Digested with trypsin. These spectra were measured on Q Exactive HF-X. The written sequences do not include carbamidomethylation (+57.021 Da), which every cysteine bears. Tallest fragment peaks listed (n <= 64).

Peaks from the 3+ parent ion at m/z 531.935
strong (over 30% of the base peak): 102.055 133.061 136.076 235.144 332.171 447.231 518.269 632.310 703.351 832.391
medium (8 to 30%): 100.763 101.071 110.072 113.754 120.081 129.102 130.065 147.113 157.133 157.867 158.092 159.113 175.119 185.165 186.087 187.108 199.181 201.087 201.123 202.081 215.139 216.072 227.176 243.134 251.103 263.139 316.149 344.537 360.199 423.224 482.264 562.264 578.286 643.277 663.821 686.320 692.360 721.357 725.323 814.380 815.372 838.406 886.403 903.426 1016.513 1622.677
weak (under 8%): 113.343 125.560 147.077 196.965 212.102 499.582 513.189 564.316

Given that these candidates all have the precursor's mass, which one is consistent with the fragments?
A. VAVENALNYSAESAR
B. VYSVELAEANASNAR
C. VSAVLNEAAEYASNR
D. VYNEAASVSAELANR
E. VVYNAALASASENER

B: VYSVELAEANASNAR. The b and y ion matches total 1 for A, 11 for B, 3 for C, 3 for D and 1 for E.

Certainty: near certain, 99%
Matched peaks:
m/z 136.08: Imm-Y
m/z 632.31: y6
m/z 447.23: y4
m/z 235.14: a2
m/z 703.35: y7
m/z 102.06: Imm-E
m/z 518.27: y5
m/z 832.39: y8
m/z 187.11: internal SV
m/z 903.43: y9
m/z 175.12: y1
m/z 886.40: y9-NH3
m/z 316.15: internal SVE
m/z 201.09: internal AE
m/z 159.11: internal SV-CO
m/z 263.14: b2
m/z 686.32: y7-NH3
m/z 360.20: y3
m/z 815.37: y8-NH3
m/z 215.14: internal EL-CO
m/z 243.13: internal EL
m/z 158.09: y1-NH3
m/z 578.29: b5
m/z 186.09: internal AN
m/z 814.38: y8-H2O
m/z 1016.51: y10
m/z 202.08: internal SN
m/z 251.10: internal YS